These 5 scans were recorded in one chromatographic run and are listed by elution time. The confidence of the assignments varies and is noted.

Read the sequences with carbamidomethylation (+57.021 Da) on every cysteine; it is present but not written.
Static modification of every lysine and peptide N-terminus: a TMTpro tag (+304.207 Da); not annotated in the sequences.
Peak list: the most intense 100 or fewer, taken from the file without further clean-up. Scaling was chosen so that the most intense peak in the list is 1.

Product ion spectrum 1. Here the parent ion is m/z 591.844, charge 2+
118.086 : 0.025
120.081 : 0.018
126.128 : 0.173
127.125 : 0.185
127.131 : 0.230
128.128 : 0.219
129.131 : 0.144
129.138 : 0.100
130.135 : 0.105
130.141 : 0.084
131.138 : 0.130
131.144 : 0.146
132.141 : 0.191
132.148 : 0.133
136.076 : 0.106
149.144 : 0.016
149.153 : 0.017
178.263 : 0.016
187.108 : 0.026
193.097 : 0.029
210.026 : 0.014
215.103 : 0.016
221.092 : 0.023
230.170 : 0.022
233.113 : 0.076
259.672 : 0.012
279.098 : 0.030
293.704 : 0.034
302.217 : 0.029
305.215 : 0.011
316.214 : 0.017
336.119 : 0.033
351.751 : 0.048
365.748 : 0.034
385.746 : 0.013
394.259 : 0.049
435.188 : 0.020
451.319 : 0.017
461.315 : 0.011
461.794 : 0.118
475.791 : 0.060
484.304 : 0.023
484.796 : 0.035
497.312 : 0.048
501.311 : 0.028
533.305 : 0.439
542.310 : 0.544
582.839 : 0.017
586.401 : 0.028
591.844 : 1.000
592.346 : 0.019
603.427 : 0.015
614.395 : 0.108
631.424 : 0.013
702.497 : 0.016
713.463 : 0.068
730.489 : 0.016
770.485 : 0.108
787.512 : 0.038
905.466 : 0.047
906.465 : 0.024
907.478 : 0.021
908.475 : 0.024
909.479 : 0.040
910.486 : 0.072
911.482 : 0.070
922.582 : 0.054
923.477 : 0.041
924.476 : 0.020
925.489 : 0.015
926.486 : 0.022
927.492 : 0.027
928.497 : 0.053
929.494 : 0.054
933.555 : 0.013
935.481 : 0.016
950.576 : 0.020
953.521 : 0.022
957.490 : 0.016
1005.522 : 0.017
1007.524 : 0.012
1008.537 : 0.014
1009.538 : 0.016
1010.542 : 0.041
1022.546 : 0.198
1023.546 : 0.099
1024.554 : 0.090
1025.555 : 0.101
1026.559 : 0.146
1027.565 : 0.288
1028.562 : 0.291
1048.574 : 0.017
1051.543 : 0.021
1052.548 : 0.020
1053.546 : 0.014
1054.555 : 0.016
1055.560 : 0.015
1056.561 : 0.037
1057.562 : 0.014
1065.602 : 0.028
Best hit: RGIVGYDV
Assignment confidence: very strong, 99%
Competing matches: none
Peak labels: p^2+ = 591.84, b7^2+ = 533.31, reporter = 127.13, reporter = 128.13, reporter = 132.14, reporter = 127.13, reporter = 126.13, reporter = 131.14, reporter = 129.13, reporter = 132.15, reporter = 131.14, b5-NH3 = 770.49, b3-NH3 = 614.40, Imm-Y = 136.08, reporter = 130.14, reporter = 129.14, reporter = 130.14, y2 = 233.11, b4-NH3 = 713.46, b6^2+ = 475.79, a6 = 922.58, b5^2+ = 394.26, b5 = 787.51, b4^2+ = 365.75, int(GYD) = 336.12, b2-NH3 = 501.31, b7 = 1065.60, y1 = 118.09, b6 = 950.58, y4-H2O = 435.19, p^2+ M+1 = 592.35, b7-NH3 = 1048.57, p-H2O^2+ = 582.84, a4 = 702.50, y2-H2O = 215.10, b4 = 730.49, a3 = 603.43, b5-NH3^2+ = 385.75, b3 = 631.42, b6-NH3 = 933.56, tag ion = 305.22, b1 = 461.32

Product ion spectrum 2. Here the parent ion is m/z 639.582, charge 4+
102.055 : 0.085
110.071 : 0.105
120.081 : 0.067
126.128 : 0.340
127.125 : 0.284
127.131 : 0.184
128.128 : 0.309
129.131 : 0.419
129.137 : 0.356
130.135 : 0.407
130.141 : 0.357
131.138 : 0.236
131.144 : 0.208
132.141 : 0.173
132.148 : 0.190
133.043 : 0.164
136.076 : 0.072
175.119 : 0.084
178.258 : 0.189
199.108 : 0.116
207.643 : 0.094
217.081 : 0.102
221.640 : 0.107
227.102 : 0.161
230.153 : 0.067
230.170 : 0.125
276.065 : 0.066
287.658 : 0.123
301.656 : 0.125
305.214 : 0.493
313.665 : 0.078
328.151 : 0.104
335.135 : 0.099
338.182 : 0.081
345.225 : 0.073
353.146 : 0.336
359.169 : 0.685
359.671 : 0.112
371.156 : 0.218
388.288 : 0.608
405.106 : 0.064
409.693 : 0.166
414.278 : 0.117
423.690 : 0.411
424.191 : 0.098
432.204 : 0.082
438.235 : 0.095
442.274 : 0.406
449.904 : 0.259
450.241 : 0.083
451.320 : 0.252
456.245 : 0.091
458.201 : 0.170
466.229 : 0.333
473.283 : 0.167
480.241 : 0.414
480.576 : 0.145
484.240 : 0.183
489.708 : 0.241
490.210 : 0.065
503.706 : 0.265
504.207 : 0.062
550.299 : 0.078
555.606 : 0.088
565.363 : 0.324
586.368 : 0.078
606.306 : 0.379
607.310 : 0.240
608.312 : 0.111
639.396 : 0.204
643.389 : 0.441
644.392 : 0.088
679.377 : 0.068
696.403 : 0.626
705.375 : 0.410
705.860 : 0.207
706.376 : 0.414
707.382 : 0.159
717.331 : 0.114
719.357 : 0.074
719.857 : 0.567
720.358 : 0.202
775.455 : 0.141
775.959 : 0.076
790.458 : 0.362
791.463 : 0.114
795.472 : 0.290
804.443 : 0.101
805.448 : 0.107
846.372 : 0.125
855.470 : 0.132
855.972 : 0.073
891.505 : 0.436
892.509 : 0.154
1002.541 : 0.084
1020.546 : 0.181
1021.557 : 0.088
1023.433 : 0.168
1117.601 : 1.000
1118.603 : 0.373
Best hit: HCDECKPETFGLQLGR
Assignment confidence: very strong, 99%
Competing matches: none
Peak labels: y10 = 1117.60, b3^2+ = 359.17, b6^2+ = 719.86, tag ion = 305.21, y6 = 643.39, y8 = 891.51, reporter = 129.13, b6^3+ = 480.24, b4^2+ = 423.69, reporter = 130.14, b1 = 442.27, y10 M+1 = 1118.60, y7 = 790.46, reporter = 130.14, reporter = 129.14, reporter = 126.13, reporter = 128.13, reporter = 127.13, b5^2+ = 503.71, reporter = 131.14, reporter = 131.14, b6^2+ M+1 = 720.36, reporter = 132.15, reporter = 127.13, y9 = 1020.55, reporter = 132.14, y4 = 473.28, Imm-C(cam) = 133.04, int(PE) = 227.10, y8 M+1 = 892.51, b6^3+ M+1 = 480.58, y11^2+ = 775.46, y12^2+ = 855.47, b2^2+ = 301.66, b4 = 846.37, a1 = 414.28, int(PE-CO) = 199.11, y7 M+1 = 791.46, b3 = 717.33, b3^2+ M+1 = 359.67, b1^2+ = 221.64, Imm-H = 110.07, int(PET) = 328.15, b4^2+ M+1 = 424.19, b8^3+ = 555.61, y6 M+1 = 644.39, y9 M+1 = 1021.56, Imm-E = 102.06, y9-H2O = 1002.54, y1 = 175.12, y10-H2O^2+ = 550.30, y5 = 586.37, y11^2+ M+1 = 775.96, y3 = 345.23, y12^2+ M+1 = 855.97, Imm-F = 120.08, int(CD) = 276.07, int(CDE) = 405.11, b5^2+ M+1 = 504.21

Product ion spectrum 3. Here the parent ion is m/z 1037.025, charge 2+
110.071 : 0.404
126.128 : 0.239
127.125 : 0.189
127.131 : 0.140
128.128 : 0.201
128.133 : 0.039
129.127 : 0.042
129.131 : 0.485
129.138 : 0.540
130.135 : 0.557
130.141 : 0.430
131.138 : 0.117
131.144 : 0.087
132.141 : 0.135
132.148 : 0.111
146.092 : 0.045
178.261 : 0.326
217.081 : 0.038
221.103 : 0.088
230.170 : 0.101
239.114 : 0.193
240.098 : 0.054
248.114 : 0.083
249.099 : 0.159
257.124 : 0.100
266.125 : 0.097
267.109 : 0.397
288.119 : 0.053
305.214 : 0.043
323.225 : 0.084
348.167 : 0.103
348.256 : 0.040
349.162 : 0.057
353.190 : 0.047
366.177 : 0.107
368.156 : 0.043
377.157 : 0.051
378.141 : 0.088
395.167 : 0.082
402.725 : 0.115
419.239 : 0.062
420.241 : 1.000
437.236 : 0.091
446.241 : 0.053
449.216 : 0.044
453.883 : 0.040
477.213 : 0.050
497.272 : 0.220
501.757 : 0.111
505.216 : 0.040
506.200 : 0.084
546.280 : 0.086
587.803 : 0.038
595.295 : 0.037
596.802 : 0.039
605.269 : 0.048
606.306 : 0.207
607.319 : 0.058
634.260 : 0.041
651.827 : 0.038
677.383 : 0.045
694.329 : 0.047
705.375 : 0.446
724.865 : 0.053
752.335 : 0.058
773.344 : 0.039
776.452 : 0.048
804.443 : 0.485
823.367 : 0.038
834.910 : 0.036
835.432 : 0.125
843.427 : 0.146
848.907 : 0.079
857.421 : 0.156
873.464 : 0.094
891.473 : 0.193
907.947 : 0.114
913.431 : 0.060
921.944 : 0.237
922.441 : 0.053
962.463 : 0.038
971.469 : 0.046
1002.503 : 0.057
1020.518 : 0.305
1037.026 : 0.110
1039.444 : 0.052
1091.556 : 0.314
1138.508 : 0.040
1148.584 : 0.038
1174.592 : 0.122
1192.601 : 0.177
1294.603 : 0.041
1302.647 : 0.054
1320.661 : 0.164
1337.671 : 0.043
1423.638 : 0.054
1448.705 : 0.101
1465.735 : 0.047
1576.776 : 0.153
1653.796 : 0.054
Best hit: DGEVVSEATQQQHEVL
Assignment confidence: very strong, 99%
Competing matches: none
Peak labels: b1 = 420.24, reporter = 130.14, reporter = 129.14, reporter = 129.13, b5 = 804.44, b4 = 705.38, reporter = 130.14, Imm-H = 110.07, int(HE) = 267.11, b8 = 1091.56, b7 = 1020.52, reporter = 126.13, b14^2+ = 921.94, y4 = 497.27, b3 = 606.31, reporter = 128.13, int(HE-CO) = 239.11, b6 = 891.47, reporter = 127.13, b9 = 1192.60, b10 = 1320.66, int(HE-H2O) = 249.10, b13^2+ = 857.42, b12 = 1576.78, reporter = 127.13, reporter = 132.14, b9-H2O = 1174.59, reporter = 131.14, reporter = 132.15, p^2+ = 1037.03, int(HEV) = 366.18, int(HEV-H2O) = 348.17, int(QQ) = 257.12, int(QH) = 266.13, b6-H2O = 873.46, reporter = 131.14, int(QHE) = 395.17, b13-NH3^2+ = 848.91, b14-NH3^2+ = 913.43, y5-H2O = 607.32, b7-H2O = 1002.50, y15 = 1653.80, b10-H2O = 1302.65, int(SEA) = 288.12, b14^2+ M+1 = 922.44, int(QHE-H2O) = 377.16, a5 = 776.45, b15^2+ = 971.47, a4 = 677.38, tag ion = 305.21, reporter = 129.13, reporter = 128.13, int(SE) = 217.08, b15-H2O^2+ = 962.46

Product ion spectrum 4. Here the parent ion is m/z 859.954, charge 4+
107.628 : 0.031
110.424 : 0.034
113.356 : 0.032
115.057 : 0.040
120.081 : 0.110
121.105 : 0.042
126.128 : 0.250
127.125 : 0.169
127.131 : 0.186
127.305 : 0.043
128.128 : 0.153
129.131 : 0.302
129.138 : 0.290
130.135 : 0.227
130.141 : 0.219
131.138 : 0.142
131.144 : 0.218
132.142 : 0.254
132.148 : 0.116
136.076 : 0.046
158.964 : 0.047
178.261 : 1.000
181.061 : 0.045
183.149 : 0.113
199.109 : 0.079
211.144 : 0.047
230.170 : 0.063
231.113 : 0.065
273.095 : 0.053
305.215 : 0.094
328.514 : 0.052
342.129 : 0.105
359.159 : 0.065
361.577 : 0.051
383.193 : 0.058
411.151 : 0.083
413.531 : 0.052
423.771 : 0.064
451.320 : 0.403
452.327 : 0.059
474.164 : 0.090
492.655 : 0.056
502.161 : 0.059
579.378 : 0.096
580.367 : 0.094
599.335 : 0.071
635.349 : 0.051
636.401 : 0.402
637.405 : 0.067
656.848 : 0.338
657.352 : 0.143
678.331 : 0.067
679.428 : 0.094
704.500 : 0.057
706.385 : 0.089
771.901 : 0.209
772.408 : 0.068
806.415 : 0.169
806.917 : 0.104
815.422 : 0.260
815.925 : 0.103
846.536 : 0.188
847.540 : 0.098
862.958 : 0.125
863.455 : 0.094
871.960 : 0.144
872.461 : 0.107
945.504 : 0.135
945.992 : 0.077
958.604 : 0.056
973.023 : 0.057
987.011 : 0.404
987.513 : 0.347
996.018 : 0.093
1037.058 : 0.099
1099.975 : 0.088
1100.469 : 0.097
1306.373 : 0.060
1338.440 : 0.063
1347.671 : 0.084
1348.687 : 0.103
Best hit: EEDSKDVMSLFTVPEDCPIGQK
Assignment confidence: very strong, 99%
Competing matches: none
Peak labels: b12-H2O^2+ = 987.01, y1 = 451.32, y3 = 636.40, b12-H2O^2+ M+1 = 987.51, b6^2+ = 656.85, reporter = 129.13, reporter = 129.14, b9^2+ = 815.42, reporter = 132.14, reporter = 126.13, reporter = 130.14, reporter = 130.14, reporter = 131.14, b8^2+ = 771.90, y5 = 846.54, reporter = 127.13, b9-H2O^2+ = 806.42, reporter = 127.13, reporter = 128.13, b10^2+ = 871.96, b6^2+ M+1 = 657.35, reporter = 131.14, b11^2+ = 945.50, b10-H2O^2+ = 862.96, reporter = 132.15, int(PI-CO) = 183.15, Imm-F = 120.08, b10^2+ M+1 = 872.46, int(PED) = 342.13, b9-H2O^2+ M+1 = 806.92, b9^2+ M+1 = 815.93, y5 M+1 = 847.54, y2 = 579.38, b10-H2O^2+ M+1 = 863.46, tag ion = 305.22, b12^2+ = 996.02, b7^2+ = 706.39, y9 = 1347.67, b5^2+ = 599.34, b8^2+ M+1 = 772.41, y3 M+1 = 637.41, b3 = 678.33, y5^2+ = 423.77, y1 M+1 = 452.33, int(PEDC) = 502.16, int(PI) = 211.14

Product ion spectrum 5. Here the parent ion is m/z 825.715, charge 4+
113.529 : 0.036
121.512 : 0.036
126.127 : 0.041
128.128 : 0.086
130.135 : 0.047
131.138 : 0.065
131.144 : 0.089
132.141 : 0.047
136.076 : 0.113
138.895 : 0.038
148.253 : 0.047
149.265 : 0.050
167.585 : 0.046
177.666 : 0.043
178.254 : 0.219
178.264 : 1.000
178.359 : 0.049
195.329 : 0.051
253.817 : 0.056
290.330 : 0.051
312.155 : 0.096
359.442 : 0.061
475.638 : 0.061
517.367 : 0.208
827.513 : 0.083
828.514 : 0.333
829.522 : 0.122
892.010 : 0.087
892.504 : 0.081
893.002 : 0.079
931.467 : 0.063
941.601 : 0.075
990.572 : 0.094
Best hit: IVPVDIYVPGCPPTAEALLYGILQLQR
Assignment confidence: weak, 60%
Competing matches: none
Peak labels: b5 = 828.51, b2 = 517.37, b5 M+1 = 829.52, Imm-Y = 136.08, int(PVD) = 312.16, y8 = 990.57, reporter = 131.14, y16^2+ = 892.01, reporter = 128.13, y7 = 827.51, b6 = 941.60, reporter = 131.14, reporter = 130.14, reporter = 132.14, reporter = 126.13

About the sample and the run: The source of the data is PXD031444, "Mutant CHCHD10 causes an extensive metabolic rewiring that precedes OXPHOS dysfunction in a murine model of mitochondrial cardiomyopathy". The specimen is from Mus musculus. Recorded for this sample: material: heart. Protein digestion was performed with trypsin. Measured on Orbitrap Fusion Lumos (HCD).